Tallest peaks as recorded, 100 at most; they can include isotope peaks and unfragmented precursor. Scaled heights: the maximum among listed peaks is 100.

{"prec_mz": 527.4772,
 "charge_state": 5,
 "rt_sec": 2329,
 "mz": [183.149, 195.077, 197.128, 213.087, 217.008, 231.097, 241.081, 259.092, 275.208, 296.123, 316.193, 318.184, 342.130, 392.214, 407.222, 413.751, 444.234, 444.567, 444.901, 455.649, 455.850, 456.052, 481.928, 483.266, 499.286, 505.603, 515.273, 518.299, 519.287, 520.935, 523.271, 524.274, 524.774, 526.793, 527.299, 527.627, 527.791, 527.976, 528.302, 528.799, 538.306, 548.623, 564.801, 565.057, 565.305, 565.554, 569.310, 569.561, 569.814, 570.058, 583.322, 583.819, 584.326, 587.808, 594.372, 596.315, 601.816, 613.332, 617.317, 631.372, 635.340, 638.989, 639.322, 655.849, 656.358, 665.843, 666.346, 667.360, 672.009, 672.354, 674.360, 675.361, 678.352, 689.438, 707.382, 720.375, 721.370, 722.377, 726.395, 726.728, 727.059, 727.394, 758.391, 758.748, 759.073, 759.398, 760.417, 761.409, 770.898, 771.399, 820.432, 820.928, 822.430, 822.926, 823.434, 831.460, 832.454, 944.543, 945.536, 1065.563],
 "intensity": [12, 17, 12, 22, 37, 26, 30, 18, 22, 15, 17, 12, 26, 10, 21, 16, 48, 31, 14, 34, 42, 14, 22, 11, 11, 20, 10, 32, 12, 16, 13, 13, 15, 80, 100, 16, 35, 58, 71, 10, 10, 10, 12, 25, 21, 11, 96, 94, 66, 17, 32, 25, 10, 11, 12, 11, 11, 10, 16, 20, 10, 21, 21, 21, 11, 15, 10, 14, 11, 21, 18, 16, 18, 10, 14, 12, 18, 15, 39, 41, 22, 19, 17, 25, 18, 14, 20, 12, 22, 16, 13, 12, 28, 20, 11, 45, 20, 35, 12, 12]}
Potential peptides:
#1 EETPGQRPVVTETHQLAELNEKK, 99%
Mods: none | Monoisotopic mass: 2632.3457 Da | Intensity explained: 29% | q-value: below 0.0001 | Source protein: Serine/arginine repetitive matrix protein 2 (Srrm2, Q8BTI8) | Measured neutral mass: 2632.350 Da | Stretches of unproven order: Q6-V9, T13-Q15, N20-E21
Identified fragments: a(2) at 231.10 | b(2)-H2O at 241.08 | b(2) at 259.09 | y(2) at 275.21 | y(5)++ at 316.19 | b(3)-H2O at 342.13 | y(7)-H2O++ at 407.22 | y(20)^5 at 455.65 | y(20)^5 isotope at 455.85 | y(20)^5 2nd isotope at 456.05 | y(4) at 518.30 | y(10)-H2O++ at 596.32 | y(5) at 631.37 | y(11)++ at 655.85 | y(18)+++ at 707.38 | y(12)++ at 720.38 | y(19)+++ at 726.40 | y(19)+++ isotope at 726.73 | y(19)+++ 2nd isotope at 727.06 | y(19)+++ 3rd isotope at 727.39 | y(20)+++ at 758.75 | y(6) at 760.42 | y(13)++ at 770.90 | y(13)++ isotope at 771.40 | y(14)++ at 820.43 | y(14)++ isotope at 820.93 | y(7) at 831.46 | y(8) at 944.54

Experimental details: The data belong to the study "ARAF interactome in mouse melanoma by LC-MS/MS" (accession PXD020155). The sample comes from Mus musculus. Sample details: strain: NRAS-mutated mouse melanoma cells; material: cultured melanoma cells; medium: HAM F-12 with 10% fetal bovine serum; extract: anti-ARAF immunoprecipitation, on-bead tryptic digest. Digest: trypsin. The instrument in this experiment was Q Exactive HF-X; ions were fragmented by HCD.